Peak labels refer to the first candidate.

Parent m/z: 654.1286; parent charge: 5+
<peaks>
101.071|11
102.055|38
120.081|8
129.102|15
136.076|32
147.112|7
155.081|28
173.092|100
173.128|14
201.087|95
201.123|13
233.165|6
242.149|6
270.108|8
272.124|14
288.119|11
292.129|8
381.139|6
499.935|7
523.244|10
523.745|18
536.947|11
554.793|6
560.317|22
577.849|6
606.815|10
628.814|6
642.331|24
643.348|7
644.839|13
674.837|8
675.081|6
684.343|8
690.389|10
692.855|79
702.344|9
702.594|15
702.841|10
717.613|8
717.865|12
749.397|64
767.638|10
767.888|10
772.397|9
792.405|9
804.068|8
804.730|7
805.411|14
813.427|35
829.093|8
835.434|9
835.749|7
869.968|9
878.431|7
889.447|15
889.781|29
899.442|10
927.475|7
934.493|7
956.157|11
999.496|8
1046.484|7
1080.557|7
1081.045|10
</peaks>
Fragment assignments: 147.11 y(1)+ +K, 690.39 y(6)+, 805.41 y(7)+ +D, 999.50 y(9)+ +HG, 606.82 y(11)++ +GR, 642.33 y(12)++ +A, 692.86 y(13)++ +T, 749.40 y(14)++ +I, 499.94 y(14)+++, 813.43 y(15)++ +Q, 869.97 y(16)++ +L, 934.49 y(17)++ +E, 792.41 y(21)+++, 889.45 y(23)+++ +YQ, 956.16 y(25)+++ +SL, 201.09 b(2)+ +AE, 272.12 b(3)+ +A, 129.10 y(1)-H2O+, 684.34 y(13)-NH3++, 173.09 a(2)+, 173.13 internal-SL-CO, 201.12 internal-SL, 242.15 internal-LQ, 270.11 internal-AES-H2O, 288.12 internal-AES, 292.13 internal-YQ, 101.07 Q immonium, 102.06 E immonium, 136.08 Y immonium, 889.78 y(23)+++ isotope
Proposed sequence: AEAESLYQSKYEELQITAGRHGDSVRNSK [99%]
Modified residues: none
Chemical formula: C138H220N42O50
Calculated mass: 3265.5963 Da
Precursor error: +3.1 ppm
Intensity explained: 68%
Measured neutral mass: 3265.607 Da

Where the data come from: Sample source (organism): Homo sapiens. Sample conditions: method: Q Exactive, LC-MS/MS. Digestion enzyme: trypsin. These are HCD spectra.